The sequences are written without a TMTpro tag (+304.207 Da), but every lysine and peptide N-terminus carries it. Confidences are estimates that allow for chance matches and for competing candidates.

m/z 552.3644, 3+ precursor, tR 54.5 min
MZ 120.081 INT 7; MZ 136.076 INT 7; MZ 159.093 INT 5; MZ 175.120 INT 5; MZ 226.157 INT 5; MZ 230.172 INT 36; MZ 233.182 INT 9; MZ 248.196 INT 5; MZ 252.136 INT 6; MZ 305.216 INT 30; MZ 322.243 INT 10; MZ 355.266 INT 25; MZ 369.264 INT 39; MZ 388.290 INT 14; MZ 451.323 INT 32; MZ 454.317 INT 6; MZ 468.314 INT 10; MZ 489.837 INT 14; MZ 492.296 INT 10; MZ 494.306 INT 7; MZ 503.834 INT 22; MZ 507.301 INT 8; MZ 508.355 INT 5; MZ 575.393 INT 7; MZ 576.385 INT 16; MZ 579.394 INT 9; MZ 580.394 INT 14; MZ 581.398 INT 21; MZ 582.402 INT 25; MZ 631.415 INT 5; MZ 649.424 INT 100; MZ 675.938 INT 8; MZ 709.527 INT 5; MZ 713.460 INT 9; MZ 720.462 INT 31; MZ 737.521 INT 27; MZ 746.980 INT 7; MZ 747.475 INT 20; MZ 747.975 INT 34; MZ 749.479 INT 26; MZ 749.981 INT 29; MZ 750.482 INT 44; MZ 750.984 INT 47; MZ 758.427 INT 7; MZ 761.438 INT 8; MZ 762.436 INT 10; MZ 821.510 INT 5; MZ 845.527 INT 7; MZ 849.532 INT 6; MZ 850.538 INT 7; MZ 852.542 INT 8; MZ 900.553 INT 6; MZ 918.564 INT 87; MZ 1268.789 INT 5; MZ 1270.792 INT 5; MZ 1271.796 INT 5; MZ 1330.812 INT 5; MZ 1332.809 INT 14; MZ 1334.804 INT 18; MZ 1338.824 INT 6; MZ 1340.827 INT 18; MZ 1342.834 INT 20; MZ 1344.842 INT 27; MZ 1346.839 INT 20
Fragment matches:
m/z 305.216: tag ion
m/z 369.264: b1²⁺
m/z 451.323: y1
m/z 468.314: b3²⁺
m/z 503.834: b4²⁺
m/z 631.415: y3-H2O
m/z 649.424: y3
m/z 709.527: a1
m/z 720.462: y4
m/z 737.521: b1
m/z 821.510: y5
m/z 900.553: y6-H2O
m/z 918.564: y6
Best hit: KPTAPTK
Certainty: very strong
Modified residues: only the fixed ones
Theoretical neutral mass: 1654.0599 Da
Share of listed intensity explained: 36%
Cleavages seen: 5 of 6
Neutral mass: 1654.071 Da

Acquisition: Sample origin: Mus musculus. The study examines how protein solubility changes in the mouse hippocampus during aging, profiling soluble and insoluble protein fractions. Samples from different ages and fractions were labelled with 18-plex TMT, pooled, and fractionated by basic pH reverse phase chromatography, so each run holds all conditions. Proteins were subjected to digestion with trypsin. The instrument was Orbitrap Exploris 480, and the fragmentation method was HCD.